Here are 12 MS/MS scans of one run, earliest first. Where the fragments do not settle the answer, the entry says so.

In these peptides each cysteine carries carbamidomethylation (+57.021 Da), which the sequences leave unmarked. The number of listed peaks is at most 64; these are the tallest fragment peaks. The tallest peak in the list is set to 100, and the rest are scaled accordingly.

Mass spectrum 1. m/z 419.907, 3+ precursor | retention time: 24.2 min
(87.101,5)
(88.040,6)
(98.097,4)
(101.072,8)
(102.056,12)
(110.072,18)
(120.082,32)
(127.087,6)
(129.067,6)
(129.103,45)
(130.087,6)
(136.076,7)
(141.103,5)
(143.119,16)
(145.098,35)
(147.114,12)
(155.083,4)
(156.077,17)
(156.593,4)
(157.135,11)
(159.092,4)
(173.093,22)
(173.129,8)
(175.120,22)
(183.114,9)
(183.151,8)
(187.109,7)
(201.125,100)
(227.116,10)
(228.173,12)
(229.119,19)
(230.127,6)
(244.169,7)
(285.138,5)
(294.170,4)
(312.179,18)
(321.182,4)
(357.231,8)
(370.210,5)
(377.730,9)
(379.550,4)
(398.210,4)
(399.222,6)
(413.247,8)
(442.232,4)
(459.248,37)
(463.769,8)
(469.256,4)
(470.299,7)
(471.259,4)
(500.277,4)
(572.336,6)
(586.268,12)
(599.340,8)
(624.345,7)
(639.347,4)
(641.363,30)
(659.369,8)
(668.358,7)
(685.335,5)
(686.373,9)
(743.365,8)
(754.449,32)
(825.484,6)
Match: no reliable match

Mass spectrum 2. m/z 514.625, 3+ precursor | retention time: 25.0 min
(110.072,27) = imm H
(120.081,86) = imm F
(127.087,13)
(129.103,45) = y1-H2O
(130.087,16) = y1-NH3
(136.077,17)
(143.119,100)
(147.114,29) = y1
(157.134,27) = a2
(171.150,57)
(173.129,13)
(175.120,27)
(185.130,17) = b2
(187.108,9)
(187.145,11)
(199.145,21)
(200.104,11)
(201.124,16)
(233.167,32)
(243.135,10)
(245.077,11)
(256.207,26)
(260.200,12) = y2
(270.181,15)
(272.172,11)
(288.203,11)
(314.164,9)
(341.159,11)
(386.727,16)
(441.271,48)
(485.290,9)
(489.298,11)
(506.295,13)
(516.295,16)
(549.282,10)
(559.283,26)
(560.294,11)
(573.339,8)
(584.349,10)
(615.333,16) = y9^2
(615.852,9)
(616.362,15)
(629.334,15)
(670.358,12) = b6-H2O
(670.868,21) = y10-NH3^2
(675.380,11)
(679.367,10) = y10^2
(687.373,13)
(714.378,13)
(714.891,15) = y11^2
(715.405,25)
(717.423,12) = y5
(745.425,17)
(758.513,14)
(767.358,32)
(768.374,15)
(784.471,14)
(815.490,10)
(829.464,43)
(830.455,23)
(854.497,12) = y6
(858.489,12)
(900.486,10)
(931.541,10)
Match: LAQFVEHWK(me)ELK, 55%; else LAQFVEHWKE(me)LK, 20%
The site of the modification is ambiguous.

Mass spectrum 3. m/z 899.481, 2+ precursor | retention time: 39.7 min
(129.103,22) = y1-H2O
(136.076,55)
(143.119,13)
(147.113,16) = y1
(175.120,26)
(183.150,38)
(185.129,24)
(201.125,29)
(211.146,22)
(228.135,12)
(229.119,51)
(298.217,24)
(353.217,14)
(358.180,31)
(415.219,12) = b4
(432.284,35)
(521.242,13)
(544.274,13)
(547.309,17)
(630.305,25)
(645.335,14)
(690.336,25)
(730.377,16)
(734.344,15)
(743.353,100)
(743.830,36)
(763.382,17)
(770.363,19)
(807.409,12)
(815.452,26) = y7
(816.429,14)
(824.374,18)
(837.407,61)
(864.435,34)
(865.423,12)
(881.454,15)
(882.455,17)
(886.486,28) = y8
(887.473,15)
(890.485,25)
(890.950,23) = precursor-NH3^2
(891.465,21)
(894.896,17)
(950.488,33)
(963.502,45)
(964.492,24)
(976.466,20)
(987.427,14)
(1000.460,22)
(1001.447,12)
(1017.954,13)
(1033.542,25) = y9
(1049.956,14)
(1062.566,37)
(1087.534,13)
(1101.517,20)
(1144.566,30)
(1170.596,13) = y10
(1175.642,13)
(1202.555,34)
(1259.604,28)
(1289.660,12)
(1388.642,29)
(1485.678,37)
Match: VSLDVNHFAPDE(me)LTVK, 20%; else VSLDVNHFAPD(me)ELTVK, 15%
The site of the modification is ambiguous.

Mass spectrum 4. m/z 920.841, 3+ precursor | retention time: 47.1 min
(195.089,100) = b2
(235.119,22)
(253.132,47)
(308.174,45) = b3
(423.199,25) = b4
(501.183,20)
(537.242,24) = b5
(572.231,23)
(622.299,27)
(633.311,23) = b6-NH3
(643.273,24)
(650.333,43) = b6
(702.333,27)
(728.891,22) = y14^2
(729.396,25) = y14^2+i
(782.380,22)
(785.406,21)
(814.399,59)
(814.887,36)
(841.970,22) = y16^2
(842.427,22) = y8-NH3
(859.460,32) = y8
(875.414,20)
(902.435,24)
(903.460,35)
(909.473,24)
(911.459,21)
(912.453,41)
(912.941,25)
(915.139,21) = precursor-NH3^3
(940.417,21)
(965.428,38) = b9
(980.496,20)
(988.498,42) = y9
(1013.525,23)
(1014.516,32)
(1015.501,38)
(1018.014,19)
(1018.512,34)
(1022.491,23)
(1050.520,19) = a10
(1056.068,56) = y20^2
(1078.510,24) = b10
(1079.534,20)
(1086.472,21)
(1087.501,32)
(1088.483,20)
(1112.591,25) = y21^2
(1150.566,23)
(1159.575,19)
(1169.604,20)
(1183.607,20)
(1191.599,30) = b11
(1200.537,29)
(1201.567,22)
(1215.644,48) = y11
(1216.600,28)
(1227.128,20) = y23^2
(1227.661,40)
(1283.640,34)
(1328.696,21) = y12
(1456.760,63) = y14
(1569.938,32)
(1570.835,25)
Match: GHLDNISNNLLIGAINIENGK(me)ANSVR, 35%

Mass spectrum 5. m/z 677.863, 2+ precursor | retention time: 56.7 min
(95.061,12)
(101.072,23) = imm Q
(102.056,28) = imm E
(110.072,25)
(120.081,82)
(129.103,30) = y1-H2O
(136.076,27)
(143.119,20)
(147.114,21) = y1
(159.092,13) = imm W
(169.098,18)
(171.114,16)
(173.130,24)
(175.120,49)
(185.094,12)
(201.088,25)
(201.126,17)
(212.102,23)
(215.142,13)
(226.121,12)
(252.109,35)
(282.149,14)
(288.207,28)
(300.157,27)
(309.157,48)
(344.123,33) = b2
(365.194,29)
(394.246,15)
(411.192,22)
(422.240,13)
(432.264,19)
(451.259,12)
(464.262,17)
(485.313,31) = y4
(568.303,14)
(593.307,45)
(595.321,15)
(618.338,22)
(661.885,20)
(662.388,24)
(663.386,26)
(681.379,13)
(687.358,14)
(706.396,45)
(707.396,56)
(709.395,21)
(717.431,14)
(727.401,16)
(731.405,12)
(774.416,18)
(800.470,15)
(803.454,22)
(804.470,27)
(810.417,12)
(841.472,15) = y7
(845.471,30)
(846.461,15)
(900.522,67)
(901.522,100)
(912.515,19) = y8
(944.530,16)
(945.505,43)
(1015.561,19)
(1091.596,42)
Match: (fo)-WEVADLQPQLK, 40%

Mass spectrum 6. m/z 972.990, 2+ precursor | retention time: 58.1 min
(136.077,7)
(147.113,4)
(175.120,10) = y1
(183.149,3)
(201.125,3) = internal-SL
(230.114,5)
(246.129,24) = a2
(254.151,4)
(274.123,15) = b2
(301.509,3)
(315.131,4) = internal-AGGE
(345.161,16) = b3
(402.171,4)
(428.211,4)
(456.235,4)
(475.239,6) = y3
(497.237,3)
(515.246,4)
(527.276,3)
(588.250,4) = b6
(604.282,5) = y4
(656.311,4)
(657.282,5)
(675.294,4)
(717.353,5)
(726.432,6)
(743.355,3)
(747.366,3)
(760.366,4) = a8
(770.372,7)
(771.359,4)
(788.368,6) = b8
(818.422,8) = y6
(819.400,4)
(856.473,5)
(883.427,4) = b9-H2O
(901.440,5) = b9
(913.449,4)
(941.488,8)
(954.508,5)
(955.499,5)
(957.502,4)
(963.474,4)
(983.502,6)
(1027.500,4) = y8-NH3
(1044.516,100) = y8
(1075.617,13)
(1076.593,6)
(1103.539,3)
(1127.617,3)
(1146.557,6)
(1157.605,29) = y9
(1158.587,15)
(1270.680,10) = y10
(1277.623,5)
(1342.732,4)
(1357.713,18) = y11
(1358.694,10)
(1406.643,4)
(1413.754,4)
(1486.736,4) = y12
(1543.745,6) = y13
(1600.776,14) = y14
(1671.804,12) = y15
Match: CLAGGESLLPETLENWR, 99%
Theoretical neutral mass: 1943.9411 Da | Share of listed intensity explained: 60% | From protein: Acyl-coenzyme A synthetase ACSM2B, mitochondrial (ACSM2B, Q68CK6) | Cleavage: one end was not made by the enzyme

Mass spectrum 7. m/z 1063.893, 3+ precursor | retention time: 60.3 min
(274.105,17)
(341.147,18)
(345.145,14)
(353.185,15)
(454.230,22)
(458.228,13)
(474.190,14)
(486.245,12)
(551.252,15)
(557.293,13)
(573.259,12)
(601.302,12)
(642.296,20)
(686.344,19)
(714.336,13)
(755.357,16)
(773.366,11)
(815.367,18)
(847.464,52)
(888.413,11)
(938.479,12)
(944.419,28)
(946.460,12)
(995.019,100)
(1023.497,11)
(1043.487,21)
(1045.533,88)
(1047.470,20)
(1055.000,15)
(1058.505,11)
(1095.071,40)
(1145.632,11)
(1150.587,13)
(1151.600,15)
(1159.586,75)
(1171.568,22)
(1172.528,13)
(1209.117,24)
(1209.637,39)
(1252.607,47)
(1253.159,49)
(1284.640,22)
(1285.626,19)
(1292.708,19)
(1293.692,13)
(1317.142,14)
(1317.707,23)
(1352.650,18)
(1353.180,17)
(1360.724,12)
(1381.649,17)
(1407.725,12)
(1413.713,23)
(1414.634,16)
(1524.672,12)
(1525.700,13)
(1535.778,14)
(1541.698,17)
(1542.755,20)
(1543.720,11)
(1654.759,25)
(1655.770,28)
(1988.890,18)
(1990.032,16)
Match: unassigned

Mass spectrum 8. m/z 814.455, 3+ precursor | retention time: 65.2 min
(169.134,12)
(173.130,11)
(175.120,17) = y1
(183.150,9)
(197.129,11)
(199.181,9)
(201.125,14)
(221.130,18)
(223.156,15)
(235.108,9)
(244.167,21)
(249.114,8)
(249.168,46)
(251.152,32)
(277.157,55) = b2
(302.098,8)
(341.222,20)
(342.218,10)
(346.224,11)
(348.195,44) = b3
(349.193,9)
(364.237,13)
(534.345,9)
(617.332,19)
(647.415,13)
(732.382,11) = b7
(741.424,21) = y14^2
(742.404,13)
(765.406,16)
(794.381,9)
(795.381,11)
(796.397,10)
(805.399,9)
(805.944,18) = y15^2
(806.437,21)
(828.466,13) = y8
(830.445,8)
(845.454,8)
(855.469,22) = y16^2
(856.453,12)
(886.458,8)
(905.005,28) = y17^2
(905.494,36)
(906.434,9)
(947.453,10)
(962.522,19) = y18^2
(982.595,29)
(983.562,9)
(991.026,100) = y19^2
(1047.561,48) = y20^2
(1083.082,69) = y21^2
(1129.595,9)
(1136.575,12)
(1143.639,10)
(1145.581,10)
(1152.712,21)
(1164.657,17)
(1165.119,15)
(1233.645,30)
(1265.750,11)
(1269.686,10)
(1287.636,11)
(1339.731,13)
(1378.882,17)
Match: IYAIGDVVEGRPELTPIAIMAGR, 90%
Theoretical neutral mass: 2440.3148 Da | Share of listed intensity explained: 39% | From protein: Thioredoxin reductase 2, mitochondrial (TXNRD2, Q9NNW7) | Cleavage: one end was not made by the enzyme

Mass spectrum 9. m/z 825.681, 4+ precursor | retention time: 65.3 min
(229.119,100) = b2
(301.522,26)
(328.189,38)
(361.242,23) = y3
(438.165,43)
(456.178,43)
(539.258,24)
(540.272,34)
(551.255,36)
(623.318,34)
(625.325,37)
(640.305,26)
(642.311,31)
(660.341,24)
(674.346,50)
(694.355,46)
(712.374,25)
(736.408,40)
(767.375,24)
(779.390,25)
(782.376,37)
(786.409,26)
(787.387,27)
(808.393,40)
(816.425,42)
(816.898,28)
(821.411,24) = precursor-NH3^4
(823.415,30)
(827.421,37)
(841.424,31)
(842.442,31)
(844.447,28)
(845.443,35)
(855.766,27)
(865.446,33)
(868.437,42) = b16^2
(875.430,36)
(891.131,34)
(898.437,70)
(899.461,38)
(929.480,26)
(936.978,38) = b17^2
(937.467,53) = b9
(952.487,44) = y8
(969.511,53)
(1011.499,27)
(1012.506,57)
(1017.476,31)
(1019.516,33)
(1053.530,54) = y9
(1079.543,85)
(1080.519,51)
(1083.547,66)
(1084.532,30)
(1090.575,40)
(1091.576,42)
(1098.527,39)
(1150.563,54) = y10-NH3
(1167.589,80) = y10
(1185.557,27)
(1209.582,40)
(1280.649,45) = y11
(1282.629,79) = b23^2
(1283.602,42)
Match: DLAGCIHGLSNVK(me)LNEHFLNTTDFLDTIK, 25%; else DLAGCIHGLSNVKLNE(me)HFLNTTDFLDTIK, 10%
The site of the modification is ambiguous.

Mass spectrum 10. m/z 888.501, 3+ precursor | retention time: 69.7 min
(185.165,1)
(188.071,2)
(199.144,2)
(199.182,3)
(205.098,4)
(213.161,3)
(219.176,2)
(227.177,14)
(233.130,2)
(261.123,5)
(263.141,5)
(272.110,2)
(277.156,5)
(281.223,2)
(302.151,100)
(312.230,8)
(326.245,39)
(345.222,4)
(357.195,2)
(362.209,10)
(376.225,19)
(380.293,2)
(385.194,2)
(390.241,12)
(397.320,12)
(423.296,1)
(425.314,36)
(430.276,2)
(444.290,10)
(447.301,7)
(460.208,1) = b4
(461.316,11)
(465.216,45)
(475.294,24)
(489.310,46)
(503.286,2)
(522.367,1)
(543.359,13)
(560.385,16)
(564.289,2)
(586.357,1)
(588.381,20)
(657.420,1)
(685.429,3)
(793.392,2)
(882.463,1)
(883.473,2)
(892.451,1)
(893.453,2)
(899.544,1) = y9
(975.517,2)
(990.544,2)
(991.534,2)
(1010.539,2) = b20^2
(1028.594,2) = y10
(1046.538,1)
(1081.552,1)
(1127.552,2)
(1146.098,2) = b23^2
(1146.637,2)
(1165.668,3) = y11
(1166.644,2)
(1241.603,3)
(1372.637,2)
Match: SK(me)DDQVTVIGAGVTLHEALAAAELLK, 25%; else SKD(me)DQVTVIGAGVTLHEALAAAELLK, 5%; else SKDD(me)QVTVIGAGVTLHEALAAAELLK, 5%
The site of the modification is ambiguous.

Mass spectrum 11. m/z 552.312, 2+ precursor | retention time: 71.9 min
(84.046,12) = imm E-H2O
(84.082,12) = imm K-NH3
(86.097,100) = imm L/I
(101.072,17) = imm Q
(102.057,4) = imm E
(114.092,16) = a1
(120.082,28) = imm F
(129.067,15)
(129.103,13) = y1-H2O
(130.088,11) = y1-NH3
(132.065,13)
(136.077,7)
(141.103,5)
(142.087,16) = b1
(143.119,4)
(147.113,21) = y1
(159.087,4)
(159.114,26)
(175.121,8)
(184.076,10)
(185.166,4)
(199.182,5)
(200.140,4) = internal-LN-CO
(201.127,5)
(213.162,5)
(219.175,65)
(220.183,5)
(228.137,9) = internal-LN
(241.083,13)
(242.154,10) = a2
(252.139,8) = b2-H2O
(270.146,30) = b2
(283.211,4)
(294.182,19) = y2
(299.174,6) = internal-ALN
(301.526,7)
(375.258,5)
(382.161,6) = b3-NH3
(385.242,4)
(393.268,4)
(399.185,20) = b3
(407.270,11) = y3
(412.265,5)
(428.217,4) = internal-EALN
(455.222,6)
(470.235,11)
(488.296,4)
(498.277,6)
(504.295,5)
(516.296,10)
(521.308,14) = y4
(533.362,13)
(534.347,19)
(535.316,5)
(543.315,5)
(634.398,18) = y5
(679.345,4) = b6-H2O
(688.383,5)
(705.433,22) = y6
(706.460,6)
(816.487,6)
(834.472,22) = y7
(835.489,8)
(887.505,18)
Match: (fo)-LQEALNLFK, 90%
Theoretical neutral mass: 1102.6023 Da | Share of listed intensity explained: 57% | From protein: Guanine nucleotide-binding protein G(s) subunit alpha isoforms short (GNAS, P63092)

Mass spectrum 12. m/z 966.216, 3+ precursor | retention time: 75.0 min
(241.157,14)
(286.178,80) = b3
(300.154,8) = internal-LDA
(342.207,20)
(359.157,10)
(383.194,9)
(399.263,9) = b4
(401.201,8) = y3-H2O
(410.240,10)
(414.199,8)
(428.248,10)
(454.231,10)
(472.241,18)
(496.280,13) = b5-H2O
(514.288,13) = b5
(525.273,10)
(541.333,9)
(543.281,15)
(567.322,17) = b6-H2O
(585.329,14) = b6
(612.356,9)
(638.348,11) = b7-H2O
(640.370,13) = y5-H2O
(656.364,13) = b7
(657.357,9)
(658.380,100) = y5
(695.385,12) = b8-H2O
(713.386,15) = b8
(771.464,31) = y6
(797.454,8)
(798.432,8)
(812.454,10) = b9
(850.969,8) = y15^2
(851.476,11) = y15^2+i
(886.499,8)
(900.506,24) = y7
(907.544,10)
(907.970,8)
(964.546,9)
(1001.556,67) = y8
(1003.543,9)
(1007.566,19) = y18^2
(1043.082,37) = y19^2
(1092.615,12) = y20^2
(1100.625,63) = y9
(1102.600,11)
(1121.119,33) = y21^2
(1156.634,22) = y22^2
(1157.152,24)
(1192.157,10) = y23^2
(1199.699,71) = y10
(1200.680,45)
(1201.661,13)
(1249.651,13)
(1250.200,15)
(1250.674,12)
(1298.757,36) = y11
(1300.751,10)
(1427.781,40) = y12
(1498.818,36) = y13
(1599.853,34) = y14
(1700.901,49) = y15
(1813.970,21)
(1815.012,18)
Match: TALLDAAGVASLLTTAEVVVTEIPK(me)E(me)EK, 35%; else TALLDAAGVASLLTTAEVVVTEIPK(me)EE(me)K, 35%; else TALLDAAGVASLLTTAEVVVTEIPK(me)EEK(me), 10%
The site of the modification is ambiguous.
From protein: 60 kDa heat shock protein, mitochondrial (HSPD1, P10809)

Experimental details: The analysed material came from Homo sapiens. Experimental condition: material: kidney biopsy, formalin-fixed paraffin-embedded; clinical group: focal segmental glomerulosclerosis (children). The proteins underwent trypsin digestion. The instrument was Q Exactive HF, and the fragmentation method was HCD.